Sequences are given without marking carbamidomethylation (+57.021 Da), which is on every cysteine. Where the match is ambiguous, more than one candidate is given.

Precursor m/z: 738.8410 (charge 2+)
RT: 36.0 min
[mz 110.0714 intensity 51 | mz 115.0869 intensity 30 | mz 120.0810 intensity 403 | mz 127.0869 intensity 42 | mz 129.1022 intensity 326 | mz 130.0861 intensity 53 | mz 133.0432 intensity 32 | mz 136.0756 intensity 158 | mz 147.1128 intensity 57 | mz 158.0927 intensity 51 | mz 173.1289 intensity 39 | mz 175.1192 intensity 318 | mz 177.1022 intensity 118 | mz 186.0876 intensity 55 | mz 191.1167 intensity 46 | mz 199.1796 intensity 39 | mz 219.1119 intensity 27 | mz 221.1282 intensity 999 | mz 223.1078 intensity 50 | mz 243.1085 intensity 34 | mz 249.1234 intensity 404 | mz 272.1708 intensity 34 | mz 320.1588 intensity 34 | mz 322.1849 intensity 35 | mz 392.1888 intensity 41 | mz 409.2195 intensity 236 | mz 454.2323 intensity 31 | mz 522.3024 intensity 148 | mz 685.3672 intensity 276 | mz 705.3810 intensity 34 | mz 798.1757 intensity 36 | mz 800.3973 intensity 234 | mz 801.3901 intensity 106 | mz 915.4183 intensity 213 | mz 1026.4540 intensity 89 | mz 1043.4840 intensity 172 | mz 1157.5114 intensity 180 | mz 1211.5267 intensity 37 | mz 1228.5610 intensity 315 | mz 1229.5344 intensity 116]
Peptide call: TFANQDDYISFR 99%
PTMs: none
Monoisotopic mass: 1475.6681 Da
Precursor error: -0.4 ppm
Explained intensity: 79%
Bonds covered: 10 of 11
Residues the ladder does not order: T1-F2
Fragment matches: 120.0810 = imm F; 136.0756 = imm Y; 158.0927 = y1-NH3+; 175.1192 = y1+; 186.0876 = int. AN; 191.1167 = int. FA-CO; 219.1119 = int. FA; 221.1282 = a2+; 243.1085 = int. NQ; 249.1234 = b2+; 320.1588 = b3+; 322.1849 = y2+; 392.1888 = y3-NH3+; 409.2195 = y3+; 522.3024 = y4+; 685.3672 = y5+; 800.3973 = y6+; 915.4183 = y7+; 1026.4540 = y8-NH3+; 1043.4840 = y8+; 1157.5114 = y9+; 1211.5267 = y10-NH3+; 1228.5610 = y10+

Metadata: Sampled organism(s): Homo sapiens. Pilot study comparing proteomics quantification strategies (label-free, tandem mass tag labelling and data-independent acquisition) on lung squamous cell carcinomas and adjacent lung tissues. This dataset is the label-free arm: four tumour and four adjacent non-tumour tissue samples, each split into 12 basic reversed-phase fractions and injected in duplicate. The sample: material: lung tissue; clinical group: lung squamous cell carcinoma tumor; method: label-free LC-MS/MS, Q Exactive, basic reversed-phase fractionation; fraction: bRPLC fraction 02. Fragmentation = HCD.